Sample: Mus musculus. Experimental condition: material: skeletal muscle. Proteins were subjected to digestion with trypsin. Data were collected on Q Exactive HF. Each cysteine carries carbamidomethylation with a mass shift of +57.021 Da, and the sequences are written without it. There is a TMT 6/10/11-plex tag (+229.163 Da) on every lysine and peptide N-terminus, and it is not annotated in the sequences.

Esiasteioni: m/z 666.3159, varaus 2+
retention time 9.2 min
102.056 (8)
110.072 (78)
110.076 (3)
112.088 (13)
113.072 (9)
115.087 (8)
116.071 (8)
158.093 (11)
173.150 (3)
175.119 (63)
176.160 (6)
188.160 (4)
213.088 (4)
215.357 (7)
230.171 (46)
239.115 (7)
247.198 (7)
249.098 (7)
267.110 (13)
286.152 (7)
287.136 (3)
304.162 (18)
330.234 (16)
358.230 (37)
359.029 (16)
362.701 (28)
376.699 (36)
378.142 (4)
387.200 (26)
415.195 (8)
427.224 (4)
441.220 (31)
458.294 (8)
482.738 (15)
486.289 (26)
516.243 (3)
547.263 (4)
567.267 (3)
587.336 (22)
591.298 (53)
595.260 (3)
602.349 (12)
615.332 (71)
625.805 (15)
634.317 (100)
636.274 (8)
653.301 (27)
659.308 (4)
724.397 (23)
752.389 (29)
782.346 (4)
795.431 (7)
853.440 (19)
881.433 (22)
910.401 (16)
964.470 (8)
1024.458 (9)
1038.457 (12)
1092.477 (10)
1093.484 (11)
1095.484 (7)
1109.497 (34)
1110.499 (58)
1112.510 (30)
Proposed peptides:
1) QQEHEM(ox)ER (0.99)
Mods: oxidation on M6
Chemical formula: C50[13C]4H87N16[15N]O20S
Theoretical neutral mass: 1330.6139 Da
Protein: Large ribosomal subunit protein mL40 (Mrpl40, Q9Z2Q5)
Location: 126-133
Precursor neutral mass: 1330.617 Da
Explained peaks:
mz,ion
175.119,y1
304.162,y2
358.230,b1
486.289,b2
615.332,b3
752.389,b4
376.699,b4++
881.433,b5
441.220,b5++
158.093,y1-NH3
286.152,y2-H2O
287.136,y2-NH3
387.200,y3-CH4SO
516.243,y4-CH4SO
653.301,y5-CH4SO
782.346,y6-CH4SO
910.401,y7-CH4SO
964.470,b6-CH4SO
330.234,a1
458.294,a2
587.336,a3
724.397,a4
853.440,a5
634.317,parent-CH4SO++
102.056,immonium E
110.072,immonium H
112.088,immonium R-NH3
230.171,cleaved tag